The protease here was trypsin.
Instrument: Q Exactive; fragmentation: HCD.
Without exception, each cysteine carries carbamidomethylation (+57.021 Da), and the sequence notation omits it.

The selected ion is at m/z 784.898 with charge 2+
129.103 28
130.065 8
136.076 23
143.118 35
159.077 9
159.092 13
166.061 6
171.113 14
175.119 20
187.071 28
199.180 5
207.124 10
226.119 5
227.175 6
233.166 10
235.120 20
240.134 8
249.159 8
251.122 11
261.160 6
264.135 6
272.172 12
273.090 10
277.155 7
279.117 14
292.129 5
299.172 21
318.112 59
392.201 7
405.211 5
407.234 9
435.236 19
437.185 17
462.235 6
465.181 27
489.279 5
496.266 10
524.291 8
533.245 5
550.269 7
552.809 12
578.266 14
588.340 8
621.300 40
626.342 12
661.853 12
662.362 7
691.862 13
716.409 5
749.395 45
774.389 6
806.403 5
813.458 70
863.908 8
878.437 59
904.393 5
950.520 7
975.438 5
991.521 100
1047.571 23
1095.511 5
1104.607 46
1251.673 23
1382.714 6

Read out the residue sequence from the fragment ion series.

With a charge of 2+, the precursor at m/z 784.898 amounts to 1567.781 Da as a neutral molecule.

y ladder (C-terminus first), start = water + proton (19.018):
y1 175.119: +156.101 = R
y2 272.172: +97.053 = P
y3 435.236: +163.064 = Y
y ion 621.300: +186.064 = a mass that would fit W, or A + D, or E + G
y ion 749.395: +128.095 = K
y ion 878.437: +129.042 = E
y ion 991.521: +113.084 = L/I
y ion 1104.607: +113.086 = L/I
y ion 1251.673: +147.066 = F
y ion 1382.714: +131.041 = M
Spacing between the final y ion and MH+: 186.07 = a mass that would fit W, or A + D, or E + G

b series, read from the N-terminus, beginning at a proton (1.007):
b ion 187.071: +186.064 = a mass that would fit W, or A + D, or E + G
b ion 318.112: +131.041 = M
b ion 465.181: +147.069 = F
b ion 578.266: +113.085 = L/I

These steps get as far as <gap 186.064>MFLLEK<gap 186.064>YPR, leaving the gaps open. L stands for leucine or isoleucine, which have the same mass.

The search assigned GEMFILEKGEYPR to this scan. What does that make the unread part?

186.064 = GE (calculated 186.064)
186.064 = GE (calculated 186.064)
Its calculated mass is 1567.770 Da, and the precursor gives 1567.781.

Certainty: very high, 99%
Annotation:
- 991.521: y8
- 318.112: b3
- 878.437: y7
- 1104.607: y9
- 749.395: y6
- 621.300: y5
- 187.071: b2
- 465.181: b4
- 136.076: imm. Y
- 1251.673: y10
- 175.119: y1
- 435.236: y3
- 437.185: a4
- 279.117: int(MF)
- 578.266: b5
- 691.862: y11^2+
- 272.172: y2
- 552.809: y9^2+
- 626.342: y10^2+
- 251.122: int(MF-28)
- 233.166: int(FI-28)
- 496.266: y8^2+
- 159.077: a2
- 550.269: a5
- 392.201: int(MFI)
- 261.160: int(FI)
- 227.175: int(IL)
- 1382.714: y11
- 199.180: int(IL-28)